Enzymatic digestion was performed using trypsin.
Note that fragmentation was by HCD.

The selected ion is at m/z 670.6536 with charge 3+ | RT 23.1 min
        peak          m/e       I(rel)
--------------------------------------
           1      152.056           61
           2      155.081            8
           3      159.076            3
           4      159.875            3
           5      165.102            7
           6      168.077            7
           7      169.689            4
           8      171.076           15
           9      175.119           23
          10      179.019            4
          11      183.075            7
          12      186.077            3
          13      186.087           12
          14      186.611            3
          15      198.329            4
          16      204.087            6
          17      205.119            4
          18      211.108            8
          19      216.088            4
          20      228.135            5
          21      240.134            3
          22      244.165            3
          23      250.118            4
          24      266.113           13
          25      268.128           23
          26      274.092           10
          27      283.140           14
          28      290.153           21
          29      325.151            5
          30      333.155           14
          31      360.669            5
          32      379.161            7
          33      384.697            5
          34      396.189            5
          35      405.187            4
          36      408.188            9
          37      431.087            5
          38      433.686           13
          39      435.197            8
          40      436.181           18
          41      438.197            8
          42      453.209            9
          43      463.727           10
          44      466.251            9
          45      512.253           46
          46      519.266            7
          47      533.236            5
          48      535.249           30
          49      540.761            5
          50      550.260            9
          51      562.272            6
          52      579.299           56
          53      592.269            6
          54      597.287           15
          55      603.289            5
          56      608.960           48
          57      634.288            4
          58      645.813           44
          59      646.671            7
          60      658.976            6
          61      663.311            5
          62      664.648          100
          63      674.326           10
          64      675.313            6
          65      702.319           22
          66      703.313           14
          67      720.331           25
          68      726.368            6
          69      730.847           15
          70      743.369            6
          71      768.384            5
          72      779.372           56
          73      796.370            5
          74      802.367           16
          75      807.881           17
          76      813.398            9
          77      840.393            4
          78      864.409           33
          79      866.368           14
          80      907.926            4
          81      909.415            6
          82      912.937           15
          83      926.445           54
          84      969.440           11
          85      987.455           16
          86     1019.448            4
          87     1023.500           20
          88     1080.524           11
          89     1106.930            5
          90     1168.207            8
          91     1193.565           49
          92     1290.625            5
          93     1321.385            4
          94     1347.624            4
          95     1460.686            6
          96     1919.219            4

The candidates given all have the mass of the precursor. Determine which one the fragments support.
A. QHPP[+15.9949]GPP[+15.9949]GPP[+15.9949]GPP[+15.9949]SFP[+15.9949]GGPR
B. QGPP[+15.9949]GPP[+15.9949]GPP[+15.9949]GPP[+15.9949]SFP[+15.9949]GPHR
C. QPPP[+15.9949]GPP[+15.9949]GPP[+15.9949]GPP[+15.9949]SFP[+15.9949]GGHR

B, namely QGPP[+15.9949]GPP[+15.9949]GPP[+15.9949]GPP[+15.9949]SFP[+15.9949]GPHR.

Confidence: 90%
Labelled peaks: 155.081 (int GP); 168.077 (b2-18); 171.076 (int P[+15.9949]G); 175.119 (y1); 186.087 (b2); 205.119 (y3^2); 211.108 (int PP[+15.9949]); 266.113 (b3-17); 268.128 (int GPP[+15.9949]); 283.140 (b3); 290.153 (y5^2); 325.151 (int GPP[+15.9949]G); 379.161 (b4-17); 396.189 (b4); 405.187 (int P[+15.9949]GPH); 435.197 (b5-18); 436.181 (b5-17); 438.197 (int P[+15.9949]GPP[+15.9949]G); 453.209 (b5); 463.727 (y8^2); 466.251 (y4); 512.253 (y9^2); 533.236 (b6-17); 535.249 (int PP[+15.9949]GPP[+15.9949]G); 540.761 (y10^2); 550.260 (b6); 562.272 (y5-17); 579.299 (y5); 597.287 (y11^2); 608.960 (y18^3); 645.813 (y12^2); 663.311 (b7); 664.648 (precursor-18^3); 674.326 (y13^2); 702.319 (b8-18); 720.331 (b8); 726.368 (y6); 730.847 (y14^2); 779.372 (y15^2); 796.370 (y7-17); 807.881 (y16^2); 813.398 (y7); 864.409 (y17^2); 909.415 (y8-17); 912.937 (y18^2); 926.445 (y8); 969.440 (b11-18); 987.455 (b11); 1023.500 (y9); 1080.524 (y10); 1193.565 (y11); 1290.625 (y12); 1460.686 (y14)